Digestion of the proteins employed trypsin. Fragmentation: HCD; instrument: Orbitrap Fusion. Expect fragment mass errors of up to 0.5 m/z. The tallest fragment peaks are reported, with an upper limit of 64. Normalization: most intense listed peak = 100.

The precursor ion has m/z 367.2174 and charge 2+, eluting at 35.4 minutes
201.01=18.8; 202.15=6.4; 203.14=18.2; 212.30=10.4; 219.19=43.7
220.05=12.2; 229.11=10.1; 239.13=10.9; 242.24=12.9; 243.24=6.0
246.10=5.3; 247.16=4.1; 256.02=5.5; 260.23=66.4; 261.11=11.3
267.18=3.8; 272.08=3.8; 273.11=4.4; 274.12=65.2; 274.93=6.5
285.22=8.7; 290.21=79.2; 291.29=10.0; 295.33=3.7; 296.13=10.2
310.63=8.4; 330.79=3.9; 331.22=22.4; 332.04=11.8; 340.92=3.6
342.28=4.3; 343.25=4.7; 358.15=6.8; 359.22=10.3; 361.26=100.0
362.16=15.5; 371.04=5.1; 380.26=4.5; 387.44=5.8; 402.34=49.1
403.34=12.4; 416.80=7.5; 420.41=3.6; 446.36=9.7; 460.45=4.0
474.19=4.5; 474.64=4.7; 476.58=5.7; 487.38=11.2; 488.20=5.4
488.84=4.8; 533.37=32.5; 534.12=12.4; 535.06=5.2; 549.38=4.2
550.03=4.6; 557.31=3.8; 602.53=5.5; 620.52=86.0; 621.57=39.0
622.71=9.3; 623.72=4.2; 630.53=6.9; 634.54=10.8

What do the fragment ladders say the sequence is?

At charge 2+, a precursor m/z of 367.2174 gives a neutral mass of 732.420 Da.

Starting from water plus a proton (19.018), the y series reads from the C-terminus:
y2 260.23: +241.21 = tentatively K/Q + L/I, order unknown
y3 331.22: +70.99 = A
y4 402.34: +71.12 = A
y5 533.37: +131.03 = M
y6 620.52: +87.15 = S
How far from the last y ion to MH+? 112.91 = L/I

The b ladder begins at 1.007 (a proton) and is read from the N-terminus:
b2 201.01: +200.00 = tentatively A + E, or C + P, or L/I + S, or T + V, order unknown
b 474.19: +273.18 = tentatively S + W, order unknown
Last b ion to MH+ minus water: 241.23 = tentatively K/Q + L/I, order unknown

These singly charged ions give only part of the sequence: LSMAA[gap 241.21]. L is written for L/I.

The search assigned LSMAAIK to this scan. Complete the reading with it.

241.21: IK, 241.179 by calculation
Total: 732.420 Da calculated, 732.420 Da from the precursor.

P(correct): 98%
Labelled peaks: 201.01 b2; 242.24 y2-H2O; 260.23 y2; 331.22 y3; 402.34 y4; 474.19 b5; 533.37 y5; 620.52 y6; 621.57 y6 isotope